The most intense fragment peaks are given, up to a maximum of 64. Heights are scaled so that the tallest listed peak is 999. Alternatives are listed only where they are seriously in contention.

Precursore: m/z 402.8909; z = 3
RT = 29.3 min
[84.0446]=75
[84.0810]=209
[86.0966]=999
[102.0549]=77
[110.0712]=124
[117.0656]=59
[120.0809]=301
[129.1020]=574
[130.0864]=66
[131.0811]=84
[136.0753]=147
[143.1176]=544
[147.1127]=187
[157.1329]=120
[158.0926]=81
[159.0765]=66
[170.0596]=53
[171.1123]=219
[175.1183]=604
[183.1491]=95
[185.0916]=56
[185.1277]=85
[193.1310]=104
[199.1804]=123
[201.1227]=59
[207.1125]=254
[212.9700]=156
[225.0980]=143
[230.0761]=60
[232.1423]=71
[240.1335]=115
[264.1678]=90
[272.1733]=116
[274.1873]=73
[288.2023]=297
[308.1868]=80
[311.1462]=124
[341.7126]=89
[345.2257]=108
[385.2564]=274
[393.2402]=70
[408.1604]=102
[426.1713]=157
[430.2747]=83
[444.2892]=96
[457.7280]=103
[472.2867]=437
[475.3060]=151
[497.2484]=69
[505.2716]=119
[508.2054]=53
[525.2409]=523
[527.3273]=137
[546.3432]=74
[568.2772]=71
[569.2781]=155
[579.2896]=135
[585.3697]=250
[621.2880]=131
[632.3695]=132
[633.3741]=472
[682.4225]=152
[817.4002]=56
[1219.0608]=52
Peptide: SHSNVPLSPLR, almost certain, 99%
Modified residues: none | Formula: C52H87N17O16 | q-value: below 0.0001 | Source protein: Rap guanine nucleotide exchange factor 3 (RAPGEF3, A0AAA9STU5) | Position in protein: 917-927 | Protein's organism: Bos taurus | Observed mass: 1205.651 Da | Order not fixed by the main ion series: S1-H2, S3-N4
Peak annotations:
175.1183 → y1
288.2023 → y2
385.2564 → y3
193.1310 → y3²⁺
472.2867 → y4
585.3697 → y5
682.4225 → y6
341.7126 → y6²⁺
225.0980 → b2
426.1713 → b4
525.2409 → b5
158.0926 → y1-NH3
408.1604 → b4-H2O
497.2484 → a5
185.0916 → int(SP)
201.1227 → int(LS)
86.0966 → L/I immonium
110.0712 → H immonium

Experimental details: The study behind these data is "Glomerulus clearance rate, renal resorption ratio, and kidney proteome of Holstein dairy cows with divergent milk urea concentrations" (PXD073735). The biological source of the sample is Bos taurus. Recorded for this sample: strain: German Holstein; material: kidney cortex and medulla; medium: total mixed ration, 15% crude protein. Cleavage enzyme: trypsin. Mass spectrometer: Q Exactive HF.